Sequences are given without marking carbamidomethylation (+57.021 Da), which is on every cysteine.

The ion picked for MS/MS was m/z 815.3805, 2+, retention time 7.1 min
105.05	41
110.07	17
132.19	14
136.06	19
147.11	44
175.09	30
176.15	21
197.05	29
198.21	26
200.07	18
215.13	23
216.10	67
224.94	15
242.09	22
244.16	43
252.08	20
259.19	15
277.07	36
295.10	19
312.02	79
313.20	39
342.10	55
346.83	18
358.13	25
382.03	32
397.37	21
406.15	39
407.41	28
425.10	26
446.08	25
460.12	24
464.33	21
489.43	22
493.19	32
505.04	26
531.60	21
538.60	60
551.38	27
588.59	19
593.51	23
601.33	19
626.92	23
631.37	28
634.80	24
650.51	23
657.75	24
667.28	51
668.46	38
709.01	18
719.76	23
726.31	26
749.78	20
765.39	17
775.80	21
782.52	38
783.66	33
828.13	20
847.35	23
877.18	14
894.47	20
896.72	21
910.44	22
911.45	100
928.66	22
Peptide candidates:
- SQM[Oxidation]EEVQDELIHR (99%)
Mods: oxidation on M3 | Formula: C66H108N20O26S | Mass error: +0.0 ppm | Explained intensity: 23% | Cleavages seen: 8 of 12 | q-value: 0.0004 | Observed mass: 1628.746 Da | Order not fixed by the main ion series: S1-Q2, M3-V6
Matched peaks:
ion	m/z
imm. H	110.07
y_1	175.09
b_2	216.10
y_2-NH3	295.10
y_2	312.02
y_3	425.10
y_4	538.60
y_5	667.28
y_6-NH3	765.39
y_6	782.52
y_7	910.44

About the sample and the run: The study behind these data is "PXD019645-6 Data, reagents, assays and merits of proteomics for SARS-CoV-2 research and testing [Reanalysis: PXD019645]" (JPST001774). Protein digestion was performed with trypsin. Which instrument? Orbitrap Fusion Lumos. Fragment tolerance: 0.5 m/z.